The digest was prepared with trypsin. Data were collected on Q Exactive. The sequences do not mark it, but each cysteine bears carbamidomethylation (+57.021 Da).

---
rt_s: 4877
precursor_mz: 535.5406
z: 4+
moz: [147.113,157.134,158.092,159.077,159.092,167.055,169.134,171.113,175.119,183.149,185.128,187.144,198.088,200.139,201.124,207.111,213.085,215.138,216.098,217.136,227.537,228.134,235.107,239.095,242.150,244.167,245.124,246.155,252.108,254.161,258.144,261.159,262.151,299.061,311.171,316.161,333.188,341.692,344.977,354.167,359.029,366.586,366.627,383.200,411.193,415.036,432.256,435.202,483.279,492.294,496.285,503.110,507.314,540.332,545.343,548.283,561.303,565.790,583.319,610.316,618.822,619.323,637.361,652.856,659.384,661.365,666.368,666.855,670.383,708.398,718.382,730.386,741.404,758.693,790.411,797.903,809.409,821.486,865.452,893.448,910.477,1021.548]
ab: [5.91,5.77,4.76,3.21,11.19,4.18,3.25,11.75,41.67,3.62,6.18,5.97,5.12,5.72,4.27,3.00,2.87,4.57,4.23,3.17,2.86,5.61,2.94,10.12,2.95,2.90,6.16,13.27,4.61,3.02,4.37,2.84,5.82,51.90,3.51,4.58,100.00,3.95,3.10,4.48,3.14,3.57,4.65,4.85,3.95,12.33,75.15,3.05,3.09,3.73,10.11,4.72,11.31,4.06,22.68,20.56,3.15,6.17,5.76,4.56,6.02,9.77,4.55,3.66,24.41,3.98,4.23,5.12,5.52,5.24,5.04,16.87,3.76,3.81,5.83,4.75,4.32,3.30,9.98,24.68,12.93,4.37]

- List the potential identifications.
  RPELSFYKNTLMNLVASR, 0.99

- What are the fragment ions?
    158.092 y1-NH3
  159.077 internal-AS
  171.113 internal-VA
  175.119 y1
  187.144 internal-TL-CO
  198.088 internal-NT-H2O
  200.139 internal-NL-CO
  201.124 internal-LS
  207.111 internal-SF-CO
  215.138 internal-TL
  216.098 internal-NT
  228.134 internal-NL
  235.107 internal-SF
  245.124 y2-NH3
  254.161 b2
  258.144 internal-VAS
  262.151 y2
  316.161 y3-NH3
  333.188 y3
  383.200 b3
  432.256 y4
  496.285 b4
  545.343 y5
  583.319 b5
  610.316 b10-NH3 2+
  618.822 b10 2+
  659.384 y6
  666.855 b11-NH3 2+
  730.386 b6
  797.903 b13 2+
  865.452 a7
  893.448 b7
  1021.548 b8

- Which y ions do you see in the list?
  y1, y2, y3, y4, y5 and y6.

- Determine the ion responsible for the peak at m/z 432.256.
  Ion y4 is the peak at m/z 432.256: the last 4 residues (VASR), charge 1+.

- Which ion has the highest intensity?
  m/z 333.188 is labelled y3, which refers to the last 3 residues (ASR), charge 1+.